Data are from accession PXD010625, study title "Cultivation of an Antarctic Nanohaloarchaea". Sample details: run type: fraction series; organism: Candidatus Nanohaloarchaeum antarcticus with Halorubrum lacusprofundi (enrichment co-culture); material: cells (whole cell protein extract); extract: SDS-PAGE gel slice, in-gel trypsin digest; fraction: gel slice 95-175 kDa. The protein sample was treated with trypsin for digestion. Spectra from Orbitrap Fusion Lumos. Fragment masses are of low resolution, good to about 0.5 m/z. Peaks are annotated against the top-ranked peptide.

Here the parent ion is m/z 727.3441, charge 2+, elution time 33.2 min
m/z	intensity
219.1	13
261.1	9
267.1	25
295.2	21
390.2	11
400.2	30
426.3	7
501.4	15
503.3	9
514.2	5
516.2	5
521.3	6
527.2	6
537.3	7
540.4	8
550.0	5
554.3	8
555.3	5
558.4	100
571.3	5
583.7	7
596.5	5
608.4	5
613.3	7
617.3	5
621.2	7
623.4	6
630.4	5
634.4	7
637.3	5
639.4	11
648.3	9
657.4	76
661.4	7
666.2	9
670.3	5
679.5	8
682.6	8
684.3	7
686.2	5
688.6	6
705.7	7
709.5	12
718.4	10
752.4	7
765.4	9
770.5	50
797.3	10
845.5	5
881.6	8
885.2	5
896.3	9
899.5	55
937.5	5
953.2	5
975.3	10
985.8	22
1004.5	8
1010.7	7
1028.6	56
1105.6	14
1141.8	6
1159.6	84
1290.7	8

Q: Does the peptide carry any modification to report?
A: The answer is no.

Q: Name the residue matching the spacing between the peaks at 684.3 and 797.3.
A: Gap of 113.0 observed, consistent with residue mass 113.1 for leucine or isoleucine (L/I).

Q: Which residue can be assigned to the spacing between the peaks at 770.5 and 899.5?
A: The separation is 129.0, consistent with glutamate (E) at residue mass 129.0.

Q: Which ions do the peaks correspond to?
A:
y4	400.2
y5 +T	501.4
y6 +G	558.4
y7 +V	657.4
y8 +I	770.5
y9 +E	899.5
y10 +E	1028.6
y11 +M	1159.6
y12 +M	1290.7
b2 +YM	295.2
b3 +M	426.3
b5 +EE	684.3
b6 +I	797.3
b7 +V	896.3
y6-H2O	540.4
y7-H2O	639.4
y8-H2O	752.4
y9-H2O	881.6
y10-H2O	1010.7
y11-H2O^2	571.3
b4-H2O	537.3
b5-H2O	666.2
a2	267.1
a4	527.2
prec-H2O^2	718.4

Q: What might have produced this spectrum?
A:
#1 YMMEEIVGTPAGR: very high, 99%

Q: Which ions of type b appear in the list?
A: b2, b3, b5, b6 and b7.

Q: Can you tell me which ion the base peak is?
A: Ion: y6. m/z: 558.4. Corresponds to the last 6 residues (GTPAGR), charge 1+.

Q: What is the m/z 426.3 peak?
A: Peak at m/z 426.3, assigned b3: the first 3 residues (YMM), charge 1+.